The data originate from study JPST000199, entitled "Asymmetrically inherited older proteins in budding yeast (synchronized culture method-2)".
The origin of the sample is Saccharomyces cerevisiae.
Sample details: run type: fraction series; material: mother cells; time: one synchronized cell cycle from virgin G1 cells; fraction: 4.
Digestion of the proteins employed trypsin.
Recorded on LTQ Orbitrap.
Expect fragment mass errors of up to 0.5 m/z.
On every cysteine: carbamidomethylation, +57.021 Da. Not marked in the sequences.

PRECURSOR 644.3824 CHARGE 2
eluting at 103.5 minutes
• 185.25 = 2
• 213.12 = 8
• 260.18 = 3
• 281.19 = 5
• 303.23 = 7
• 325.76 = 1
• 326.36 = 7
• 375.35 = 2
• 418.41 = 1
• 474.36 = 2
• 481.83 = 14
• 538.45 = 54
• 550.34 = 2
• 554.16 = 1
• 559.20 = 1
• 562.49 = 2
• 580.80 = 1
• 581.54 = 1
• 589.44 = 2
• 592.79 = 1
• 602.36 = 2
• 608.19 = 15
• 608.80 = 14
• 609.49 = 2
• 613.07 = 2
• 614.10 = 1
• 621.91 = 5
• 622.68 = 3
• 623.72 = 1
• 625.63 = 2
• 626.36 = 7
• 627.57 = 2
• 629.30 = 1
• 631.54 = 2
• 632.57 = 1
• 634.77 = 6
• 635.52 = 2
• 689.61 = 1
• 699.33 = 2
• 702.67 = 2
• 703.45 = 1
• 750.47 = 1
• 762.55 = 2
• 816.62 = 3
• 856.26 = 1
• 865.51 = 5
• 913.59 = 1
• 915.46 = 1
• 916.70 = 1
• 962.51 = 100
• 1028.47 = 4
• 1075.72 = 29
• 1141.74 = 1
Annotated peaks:
y2 +LK	260.18
y5 +DVD	589.44
y7 +YL	865.51
y8 +P	962.51
y8^2+	481.83
y9 +L	1075.72
y9^2+	538.45
b2 +LV	213.12
b3 +L	326.36
b6 +PYL	699.33
b9 +DVD	1028.47
a2	185.25
Peptide call: LVLPYLDVDLK
Match confidence: almost certain, 99%
PTMs: none
Formula: C62H102N12O17
Monoisotopic mass: 1286.7486 Da
Mass error: +1.3 ppm
Matched intensity: 67%
Protein: Isocitrate dehydrogenase [NADP] cytoplasmic (IDP2, P41939)
Protein positions: 30-40
Precursor neutral mass: 1286.750 Da
Order taken from the database: L1-V2, Y5-L6, D7-D9, L10-K11